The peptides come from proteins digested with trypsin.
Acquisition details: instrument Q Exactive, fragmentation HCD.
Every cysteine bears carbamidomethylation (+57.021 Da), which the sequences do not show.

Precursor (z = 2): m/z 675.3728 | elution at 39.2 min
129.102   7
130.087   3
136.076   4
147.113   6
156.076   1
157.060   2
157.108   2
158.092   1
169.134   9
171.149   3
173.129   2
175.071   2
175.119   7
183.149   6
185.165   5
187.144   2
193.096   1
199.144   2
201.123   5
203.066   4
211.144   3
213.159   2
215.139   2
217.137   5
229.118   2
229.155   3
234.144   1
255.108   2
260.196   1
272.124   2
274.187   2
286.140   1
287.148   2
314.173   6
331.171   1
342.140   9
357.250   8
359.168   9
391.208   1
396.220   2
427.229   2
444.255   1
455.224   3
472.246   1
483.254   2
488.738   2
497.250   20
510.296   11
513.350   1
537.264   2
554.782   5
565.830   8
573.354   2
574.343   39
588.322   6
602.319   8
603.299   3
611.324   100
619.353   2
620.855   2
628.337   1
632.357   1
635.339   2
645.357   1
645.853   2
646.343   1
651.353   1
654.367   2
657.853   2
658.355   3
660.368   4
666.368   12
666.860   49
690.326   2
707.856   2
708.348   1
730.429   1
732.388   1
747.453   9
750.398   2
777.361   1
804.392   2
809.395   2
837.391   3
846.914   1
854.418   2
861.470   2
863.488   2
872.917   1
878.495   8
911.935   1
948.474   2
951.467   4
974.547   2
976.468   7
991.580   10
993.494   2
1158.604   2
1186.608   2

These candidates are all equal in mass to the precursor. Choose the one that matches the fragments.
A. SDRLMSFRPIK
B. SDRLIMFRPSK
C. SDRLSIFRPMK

Answer: A

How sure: very strong, 99%
Peaks accounted for: 666.860 -> precursor-NH3++, 574.343 -> y9++, 497.250 -> b8++, 666.368 -> precursor-H2O++, 991.580 -> y8+, 747.453 -> y6+, 342.140 -> b3-NH3+, 359.168 -> b3+, 565.830 -> y9-NH3++, 357.250 -> y3+, 602.319 -> b10++, 878.495 -> y7+, 129.102 -> y1-H2O+, 976.468 -> b8-NH3+, 183.149 -> PI-CO internal, 147.113 -> y1+, 203.066 -> b2+, 455.224 -> b4-NH3+, 130.087 -> y1-NH3+, 603.299 -> b5+, 837.391 -> b7+, 211.144 -> PI internal, 993.494 -> b8+, 1186.608 -> b10-NH3+, 537.264 -> b9-NH3++, 690.326 -> b6+, 809.395 -> a7+, 861.470 -> y7-NH3+, 175.071 -> a2+, 488.738 -> b8-NH3++, 974.547 -> y8-NH3+, 513.350 -> y4+, 472.246 -> b4+, 444.255 -> a4+, 730.429 -> y6-NH3+, 260.196 -> y2+, 331.171 -> a3+, 391.208 -> SFR internal